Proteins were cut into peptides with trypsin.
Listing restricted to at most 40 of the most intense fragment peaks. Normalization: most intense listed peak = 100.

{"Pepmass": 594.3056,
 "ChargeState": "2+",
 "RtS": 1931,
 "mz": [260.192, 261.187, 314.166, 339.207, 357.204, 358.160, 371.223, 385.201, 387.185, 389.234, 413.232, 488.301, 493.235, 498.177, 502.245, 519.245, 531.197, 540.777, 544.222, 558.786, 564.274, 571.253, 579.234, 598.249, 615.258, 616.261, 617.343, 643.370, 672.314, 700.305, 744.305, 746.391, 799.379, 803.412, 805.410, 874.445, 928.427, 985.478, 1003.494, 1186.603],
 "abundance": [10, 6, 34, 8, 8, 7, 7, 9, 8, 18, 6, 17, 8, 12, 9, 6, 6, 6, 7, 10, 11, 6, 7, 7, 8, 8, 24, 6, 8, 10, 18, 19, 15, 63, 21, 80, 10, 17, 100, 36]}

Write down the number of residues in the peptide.
Its length is 11 residues.

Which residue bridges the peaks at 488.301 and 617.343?
The gap amounts to 129.042; the matching residue is glutamate (E) at residue mass 129.043.

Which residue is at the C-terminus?
Leucine or isoleucine, i.e. L/I.

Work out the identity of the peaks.
260.192	y2 +KL
389.234	y3 +E
488.301	y4 +V
617.343	y5 +E
746.391	y6 +E
803.412	y7 +G
874.445	y8 +A
1003.494	y9 +E
502.245	y9^2
558.786	y10^2 +L
314.166	b3 +ALE
385.201	b4 +A
700.305	b7 +GEE
799.379	b8 +V
928.427	b9 +E
371.223	y3-18
985.478	y9-18
493.235	y9-18^2
672.314	a7

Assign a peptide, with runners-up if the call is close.
ALEAGEEVEKL 99%

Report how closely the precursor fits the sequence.
Theoretical m/z = 594.3113, thus error = -9.7 ppm.

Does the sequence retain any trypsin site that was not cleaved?
Yes, 1; the enzyme did not cut after K10.

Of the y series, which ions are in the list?
y2, y3, y4, y5, y6, y7, y8, y9 and y10.

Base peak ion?
The ion at m/z 1003.494 is y9, corresponding to the last 9 residues (EAGEEVEKL), charge 1+.